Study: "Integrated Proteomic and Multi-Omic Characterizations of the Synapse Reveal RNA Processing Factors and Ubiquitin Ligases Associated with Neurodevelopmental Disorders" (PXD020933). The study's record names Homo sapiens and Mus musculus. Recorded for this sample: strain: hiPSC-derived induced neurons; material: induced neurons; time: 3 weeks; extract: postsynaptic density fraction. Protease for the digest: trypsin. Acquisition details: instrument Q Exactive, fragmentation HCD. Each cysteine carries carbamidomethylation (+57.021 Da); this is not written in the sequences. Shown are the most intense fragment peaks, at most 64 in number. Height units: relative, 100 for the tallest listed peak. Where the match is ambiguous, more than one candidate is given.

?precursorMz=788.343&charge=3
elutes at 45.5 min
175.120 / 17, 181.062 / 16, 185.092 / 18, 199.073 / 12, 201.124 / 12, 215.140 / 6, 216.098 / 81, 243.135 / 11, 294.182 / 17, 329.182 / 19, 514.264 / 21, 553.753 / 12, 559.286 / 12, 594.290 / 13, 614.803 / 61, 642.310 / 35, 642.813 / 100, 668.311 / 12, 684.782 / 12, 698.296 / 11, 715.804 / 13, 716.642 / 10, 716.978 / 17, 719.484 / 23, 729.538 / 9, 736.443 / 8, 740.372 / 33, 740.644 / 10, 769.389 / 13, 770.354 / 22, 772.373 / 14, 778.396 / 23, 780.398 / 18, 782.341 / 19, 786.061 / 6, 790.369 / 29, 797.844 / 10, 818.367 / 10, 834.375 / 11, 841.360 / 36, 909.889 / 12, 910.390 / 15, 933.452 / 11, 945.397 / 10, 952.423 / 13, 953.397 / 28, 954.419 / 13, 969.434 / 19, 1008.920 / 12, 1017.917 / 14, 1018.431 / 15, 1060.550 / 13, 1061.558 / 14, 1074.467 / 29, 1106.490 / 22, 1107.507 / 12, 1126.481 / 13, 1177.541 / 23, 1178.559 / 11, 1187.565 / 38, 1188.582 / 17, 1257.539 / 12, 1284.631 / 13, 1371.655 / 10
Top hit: SQLESHSDQNMHQAEEW[Dioxidation]FK
P(correct): 85%
Close rivals: none
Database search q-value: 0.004 | Protein match: Neurofilament medium polypeptide (NEFM, P07197) | Position in protein: 275-293 | Species: Homo sapiens | Measured neutral mass: 2362.007 Da | Order not fixed by the main ion series: S1-Q2, H6-S7, D8-N10, A14-W17, F18-K19
Fragment annotation: 199.073 -> b2-NH3+ | 216.098 -> b2+ | 294.182 -> y2+ | 329.182 -> b3+ | 553.753 -> y8++ | 716.642 -> y17+++ | 716.978 -> y17+++ isotope | 782.341 -> precursor-H2O+++ | 797.844 -> y12++ | 841.360 -> y6+ | 909.889 -> y14++ | 910.390 -> y14++ isotope | 952.423 -> y7-NH3+ | 953.397 -> y15++ | 969.434 -> y7+ | 1008.920 -> y16-H2O++ | 1017.917 -> y16++ | 1074.467 -> y17++ | 1106.490 -> y8+ | 1126.481 -> b10+ | 1257.539 -> b11+